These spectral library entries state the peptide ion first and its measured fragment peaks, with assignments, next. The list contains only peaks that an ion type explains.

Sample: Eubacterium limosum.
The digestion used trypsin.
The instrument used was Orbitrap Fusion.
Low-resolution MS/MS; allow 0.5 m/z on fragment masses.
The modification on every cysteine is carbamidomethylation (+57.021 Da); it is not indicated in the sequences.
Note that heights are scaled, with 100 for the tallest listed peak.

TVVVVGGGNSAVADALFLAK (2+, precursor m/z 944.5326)
399.22	17% "b4"
478.35	12% "y4"
498.29	12% "b5"
745.57	16% "y16++"
777.41	23% "y7"
795.04	31% "y17++"
848.53	34% "y8"
849.64	18% "y8 13C"
870.55	17% "b10"
913.53	14% "a11"
935.74	36% "precursor-H2O++"
1018.59	18% "y10"
1040.58	19% "b12"
1105.60	17% "y11"
1111.54	15% "b13"
1276.61	17% "y13"
1333.65	35% "y14"
1334.67	16% "y14 13C"
1390.64	100% "y15"
1391.67	37% "y15 13C"
1489.77	25% "y16"
1490.75	15% "y16 13C"
Assignment confidence: confident